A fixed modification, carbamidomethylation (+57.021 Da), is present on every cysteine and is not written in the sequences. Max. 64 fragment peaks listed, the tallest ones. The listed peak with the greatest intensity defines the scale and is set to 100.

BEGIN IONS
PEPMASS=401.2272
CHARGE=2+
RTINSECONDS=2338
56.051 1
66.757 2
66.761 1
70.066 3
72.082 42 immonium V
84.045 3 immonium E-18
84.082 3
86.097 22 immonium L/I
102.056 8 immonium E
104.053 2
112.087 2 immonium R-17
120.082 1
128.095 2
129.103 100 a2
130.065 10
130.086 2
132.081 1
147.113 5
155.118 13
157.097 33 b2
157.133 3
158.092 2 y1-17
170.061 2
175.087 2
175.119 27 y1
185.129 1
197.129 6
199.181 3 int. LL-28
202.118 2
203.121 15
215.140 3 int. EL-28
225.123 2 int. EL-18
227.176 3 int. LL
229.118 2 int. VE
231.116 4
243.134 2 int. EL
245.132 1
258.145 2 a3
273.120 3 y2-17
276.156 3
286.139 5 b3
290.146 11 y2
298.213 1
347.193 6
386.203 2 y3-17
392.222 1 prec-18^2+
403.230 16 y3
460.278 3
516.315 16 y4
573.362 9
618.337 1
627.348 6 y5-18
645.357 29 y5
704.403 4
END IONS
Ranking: {"GVELLDR": 0.99}
Modifications: none
Calculated mass: 800.4392 Da
Precursor error: +0.8 ppm
Intensity explained: 76%
Cleavages seen: 5 of 6
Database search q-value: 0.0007
Protein match: SH3, type 3 domain protein (Pden_0401, A1AZ21)
Protein positions: 60-66
Neutral mass: 800.440 Da

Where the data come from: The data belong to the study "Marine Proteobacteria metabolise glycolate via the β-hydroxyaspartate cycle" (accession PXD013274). The sample was sourced from Paracoccus denitrificans PD1222. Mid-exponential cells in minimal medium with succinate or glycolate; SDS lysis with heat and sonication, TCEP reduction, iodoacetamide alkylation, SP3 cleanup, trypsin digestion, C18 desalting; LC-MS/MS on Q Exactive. Conditions of this sample: strain: PD1222; material: cells; time: mid-exponential phase; extract: SDS lysate, tryptic peptides (SP3). The proteins were cleaved with trypsin. The instrument was Q Exactive.